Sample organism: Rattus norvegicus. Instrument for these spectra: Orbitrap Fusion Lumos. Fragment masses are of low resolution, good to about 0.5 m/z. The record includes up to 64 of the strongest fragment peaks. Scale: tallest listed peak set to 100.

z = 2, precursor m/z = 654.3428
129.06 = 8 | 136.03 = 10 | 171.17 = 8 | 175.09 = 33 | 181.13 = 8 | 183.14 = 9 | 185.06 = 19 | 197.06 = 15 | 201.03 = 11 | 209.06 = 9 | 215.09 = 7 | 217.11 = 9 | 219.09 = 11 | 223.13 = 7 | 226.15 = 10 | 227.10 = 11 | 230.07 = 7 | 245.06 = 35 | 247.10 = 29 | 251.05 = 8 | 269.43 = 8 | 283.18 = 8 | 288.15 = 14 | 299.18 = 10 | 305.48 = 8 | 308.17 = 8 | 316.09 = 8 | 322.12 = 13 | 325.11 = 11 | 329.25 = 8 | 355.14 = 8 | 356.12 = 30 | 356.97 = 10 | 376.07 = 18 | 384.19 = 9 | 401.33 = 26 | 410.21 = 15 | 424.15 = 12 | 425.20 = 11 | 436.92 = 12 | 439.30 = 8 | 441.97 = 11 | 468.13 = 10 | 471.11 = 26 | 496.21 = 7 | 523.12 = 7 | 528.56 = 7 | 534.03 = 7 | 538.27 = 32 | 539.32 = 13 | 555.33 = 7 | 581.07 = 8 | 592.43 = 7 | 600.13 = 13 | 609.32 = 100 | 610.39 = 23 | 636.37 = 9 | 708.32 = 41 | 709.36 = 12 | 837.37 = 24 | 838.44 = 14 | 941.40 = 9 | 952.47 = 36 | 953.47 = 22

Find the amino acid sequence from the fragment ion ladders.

The precursor appears at m/z 654.3428 with charge 2+; its neutral mass is 1306.671 Da.

Start at 19.018 (water plus a proton) and follow the y series from the C-terminus:
y1 175.09: +156.07 = R
y2 288.15: +113.06 = L/I
y3 401.33: +113.18 = L/I
y4 538.27: +136.94 = H
y5 609.32: +71.05 = A
y6 708.32: +99.00 = V
y7 837.37: +129.05 = E
y8 952.47: +115.10 = D
Gap between the last y ion and the whole peptide (MH+): 355.21 = residues not identified by this step

b ions read from the N-terminal end; the starting point is a proton (1.007):
b ion 356.12: +355.11 = residues not identified by this step
b ion 471.11: +114.99 = D
b ion 600.13: +129.02 = E

That gives <355.11>DEVAHLLR; these steps do not settle the rest. L stands for leucine or isoleucine, which have the same mass.

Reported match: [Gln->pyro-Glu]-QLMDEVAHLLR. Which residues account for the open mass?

Gap 355.11 -> [Gln->pyro-Glu]-QLM (355.157)
Peptide mass: 1306.670 Da (calculated).

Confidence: 99%
Ion assignments: [(175.09, "y1"), (197.06, "a2"), (288.15, "y2"), (356.12, "b3"), (356.97, "b3 M+1"), (384.19, "y3-17"), (401.33, "y3"), (471.11, "b4"), (538.27, "y4"), (539.32, "y4 M+1"), (592.43, "y5-17"), (600.13, "b5"), (609.32, "y5"), (610.39, "y5 M+1"), (708.32, "y6"), (709.36, "y6 M+1"), (837.37, "y7"), (838.44, "y7 M+1"), (952.47, "y8"), (953.47, "y8 M+1")]